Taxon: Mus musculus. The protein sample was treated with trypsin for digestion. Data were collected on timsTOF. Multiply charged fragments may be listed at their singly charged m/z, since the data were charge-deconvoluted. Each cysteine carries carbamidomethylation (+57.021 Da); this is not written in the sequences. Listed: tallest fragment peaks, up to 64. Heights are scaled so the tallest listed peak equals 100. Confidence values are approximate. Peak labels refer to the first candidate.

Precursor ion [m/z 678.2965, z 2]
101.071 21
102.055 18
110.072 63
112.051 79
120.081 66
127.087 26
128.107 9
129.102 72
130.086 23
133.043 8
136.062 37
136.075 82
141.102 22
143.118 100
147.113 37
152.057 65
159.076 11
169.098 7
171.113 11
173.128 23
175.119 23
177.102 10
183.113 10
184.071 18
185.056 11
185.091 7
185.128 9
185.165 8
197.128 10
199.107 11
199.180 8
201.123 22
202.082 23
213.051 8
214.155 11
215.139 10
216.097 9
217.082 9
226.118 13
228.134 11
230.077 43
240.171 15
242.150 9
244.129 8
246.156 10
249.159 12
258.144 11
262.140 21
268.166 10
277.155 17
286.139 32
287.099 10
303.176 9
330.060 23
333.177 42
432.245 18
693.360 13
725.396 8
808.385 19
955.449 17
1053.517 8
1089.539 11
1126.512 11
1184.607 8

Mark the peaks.
147.113: y1 +K, 262.140: y2 +D, 333.177: y3 +A, 432.245: y4 +V, 693.360: y6 +NF, 808.385: y7 +D, 955.449: y8 +F, 1126.512: y10 +GN, 230.077: b2 +ND, 287.099: b3 +G, 129.102: y1-18, 130.086: y1-17, 244.129: y2-18, 213.051: b2-17, 202.082: a2, 286.139: int VAD, 120.081: immonium F

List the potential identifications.
NDGNFDNFVADK - 0.99